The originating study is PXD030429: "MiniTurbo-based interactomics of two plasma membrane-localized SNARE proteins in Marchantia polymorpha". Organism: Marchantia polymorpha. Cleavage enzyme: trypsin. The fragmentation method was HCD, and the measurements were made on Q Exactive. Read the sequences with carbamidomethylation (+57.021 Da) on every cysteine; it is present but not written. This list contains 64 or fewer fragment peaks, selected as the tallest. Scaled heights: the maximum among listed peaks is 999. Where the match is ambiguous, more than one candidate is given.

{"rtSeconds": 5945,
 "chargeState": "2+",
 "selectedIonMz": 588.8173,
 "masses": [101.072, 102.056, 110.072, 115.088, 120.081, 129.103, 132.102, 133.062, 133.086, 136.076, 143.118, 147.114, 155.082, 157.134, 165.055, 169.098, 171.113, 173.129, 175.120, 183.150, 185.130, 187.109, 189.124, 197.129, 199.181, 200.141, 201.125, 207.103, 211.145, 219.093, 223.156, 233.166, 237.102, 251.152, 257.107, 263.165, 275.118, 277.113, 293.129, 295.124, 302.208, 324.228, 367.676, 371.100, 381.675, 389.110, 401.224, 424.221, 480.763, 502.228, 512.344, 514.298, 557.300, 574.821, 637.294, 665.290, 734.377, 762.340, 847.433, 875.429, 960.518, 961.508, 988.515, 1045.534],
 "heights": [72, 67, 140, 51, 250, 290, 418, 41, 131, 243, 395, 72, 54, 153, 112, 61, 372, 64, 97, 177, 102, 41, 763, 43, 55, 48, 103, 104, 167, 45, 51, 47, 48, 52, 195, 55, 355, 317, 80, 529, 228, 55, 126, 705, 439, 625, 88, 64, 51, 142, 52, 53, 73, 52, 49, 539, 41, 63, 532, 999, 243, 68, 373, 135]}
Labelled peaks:
* 132.102 = y_1 +L
* 189.124 = y_2 +G
* 302.208 = y_3 +L
* 512.344 = y_5 +PI
* 502.228 = b_4
* 665.290 = b_5 +Y
* 762.340 = b_6 +P
* 381.675 = b_6(2+)
* 875.429 = b_7 +I
* 988.515 = b_8 +L
* 1045.534 = b_9 +G
* 171.113 = y_2-H2O
* 637.294 = a_5
* 847.433 = a_7
* 960.518 = a_8
* 324.228 = int PIL
* 102.056 = Imm-E
* 136.076 = Imm-Y
Rank 1: SREEYPILGL
Chance of being right: 99%
PTMs: none | Formula: C53H85N13O17 | Explained intensity: 47% | Bond coverage: 6 of 9 | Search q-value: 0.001 | Protein's organism: Marchantia polymorpha | Observed mass: 1175.620 Da